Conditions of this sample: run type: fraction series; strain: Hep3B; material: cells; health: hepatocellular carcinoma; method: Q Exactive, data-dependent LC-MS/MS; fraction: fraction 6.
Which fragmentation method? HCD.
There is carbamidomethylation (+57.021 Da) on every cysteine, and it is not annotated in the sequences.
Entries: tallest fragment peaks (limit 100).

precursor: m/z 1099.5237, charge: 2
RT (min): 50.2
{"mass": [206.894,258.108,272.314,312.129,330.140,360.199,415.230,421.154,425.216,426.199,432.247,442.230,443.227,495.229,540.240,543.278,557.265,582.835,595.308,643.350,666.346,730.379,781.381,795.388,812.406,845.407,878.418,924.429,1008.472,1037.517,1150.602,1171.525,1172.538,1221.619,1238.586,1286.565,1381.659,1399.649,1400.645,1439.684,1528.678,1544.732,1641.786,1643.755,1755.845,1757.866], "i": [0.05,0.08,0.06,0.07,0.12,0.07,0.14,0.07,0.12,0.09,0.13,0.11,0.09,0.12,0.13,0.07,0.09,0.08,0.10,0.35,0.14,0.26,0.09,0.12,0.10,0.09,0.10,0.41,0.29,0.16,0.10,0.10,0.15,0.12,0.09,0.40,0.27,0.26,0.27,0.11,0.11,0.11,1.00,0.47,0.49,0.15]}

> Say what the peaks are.
432.247 y4+ | 595.308 y5+ | 666.346 y6+ | 795.388 y7+ | 924.429 y8+ | 1037.517 y9+ | 1150.602 y10+ | 1221.619 y11+ | 1381.659 y12+ | 1544.732 y13+ | 1641.786 y14+ | 1755.845 y15+ | 878.418 y15++ | 330.140 b4+ | 443.227 b5+ | 557.265 b6+ | 812.406 y14-H2O++ | 312.129 b4-H2O+ | 425.216 b5-H2O+ | 426.199 b5-NH3+ | 540.240 b6-NH3+ | 415.230 a5+ | 421.154 PYC internal

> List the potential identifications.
{"NGTGINPYCALIEEAYGLDK": 0.99}

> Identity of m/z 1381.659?
The ion y12+ accounts for m/z 1381.659: the last 12 residues (CALIEEAYGLDK), charge 1+.

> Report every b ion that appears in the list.
b4, b5 and b6.

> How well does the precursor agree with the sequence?
Calculation gives m/z 1099.5253, hence an error of -1.5 ppm.

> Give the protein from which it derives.
Importin subunit alpha-5 (KPNA1, P52294), residues 461 to 480.